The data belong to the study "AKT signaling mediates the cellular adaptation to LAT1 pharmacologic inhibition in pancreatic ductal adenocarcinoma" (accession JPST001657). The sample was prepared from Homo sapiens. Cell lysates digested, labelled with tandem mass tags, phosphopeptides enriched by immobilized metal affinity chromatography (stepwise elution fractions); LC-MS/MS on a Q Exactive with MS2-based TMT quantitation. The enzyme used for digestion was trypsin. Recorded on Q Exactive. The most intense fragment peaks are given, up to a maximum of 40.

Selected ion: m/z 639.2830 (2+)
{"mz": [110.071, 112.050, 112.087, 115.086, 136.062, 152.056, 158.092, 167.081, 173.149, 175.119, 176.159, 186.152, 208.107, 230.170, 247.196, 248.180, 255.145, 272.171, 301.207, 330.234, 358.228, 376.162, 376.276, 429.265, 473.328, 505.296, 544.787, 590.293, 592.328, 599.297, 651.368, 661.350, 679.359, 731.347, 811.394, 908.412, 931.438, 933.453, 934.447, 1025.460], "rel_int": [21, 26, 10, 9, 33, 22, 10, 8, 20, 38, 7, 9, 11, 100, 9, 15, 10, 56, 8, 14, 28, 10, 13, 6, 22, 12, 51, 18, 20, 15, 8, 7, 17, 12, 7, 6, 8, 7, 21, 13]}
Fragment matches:
175.119  y1
272.171  y2
358.228  b1
505.296  b2
592.328  b3
679.359  b4
158.092  y1-NH3
255.145  y2-NH3
661.350  b4-H2O
908.412  b6-H3PO4
330.234  a1
651.368  a4
590.293  prec-H3PO4^2+
112.087  imm R-NH3
230.170  cleaved tag
Candidates, best first:
#1 [+229.1629]-QFSSC[+57.0215]S[+79.9663]PR: strong, 95%
Modifications: a TMT 6/10/11-plex tag on the N-terminus, carbamidomethylation on C5 and phosphorylation on S6
Chemical formula: C47[13C]4H82N14[15N]O19PS
Precursor error: +3.1 ppm
Cleavages seen: 6 of 7
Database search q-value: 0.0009
Neutral mass: 1276.551 Da
Order not shown by the fragments: C5-S6